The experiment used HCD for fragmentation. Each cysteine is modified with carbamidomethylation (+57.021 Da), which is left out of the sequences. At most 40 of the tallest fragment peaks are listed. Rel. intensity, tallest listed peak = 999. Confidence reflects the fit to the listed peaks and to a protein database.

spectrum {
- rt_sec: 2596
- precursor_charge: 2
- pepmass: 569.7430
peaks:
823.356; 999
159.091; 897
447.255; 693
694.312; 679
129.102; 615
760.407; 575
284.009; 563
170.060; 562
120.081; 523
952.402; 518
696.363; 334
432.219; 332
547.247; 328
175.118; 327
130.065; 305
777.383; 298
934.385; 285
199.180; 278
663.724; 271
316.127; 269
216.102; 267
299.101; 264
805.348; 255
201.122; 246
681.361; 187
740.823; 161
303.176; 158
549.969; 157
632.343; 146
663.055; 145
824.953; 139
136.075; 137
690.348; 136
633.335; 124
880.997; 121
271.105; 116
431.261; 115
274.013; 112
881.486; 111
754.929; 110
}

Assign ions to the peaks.
175.118 → y1
303.176 → y2
432.219 → y3
547.247 → y4
694.312 → y5
823.356 → y6
952.402 → y7
316.127 → b2
805.348 → y6-H2O
934.385 → y7-H2O
120.081 → Imm-F
159.091 → Imm-W

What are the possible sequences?
  WEEFDEQR, 0.99

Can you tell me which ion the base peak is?
The ion observed at m/z 823.356 is y6. It represents the last 6 residues (EFDEQR), charge 1+.

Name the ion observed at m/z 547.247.
Peak at m/z 547.247, assigned y4: the last 4 residues (DEQR), charge 1+.

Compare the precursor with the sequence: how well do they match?
Theory gives m/z 569.7436; the error is then -1.1 ppm.

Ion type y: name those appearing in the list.
y1, y2, y3, y4, y5, y6 and y7.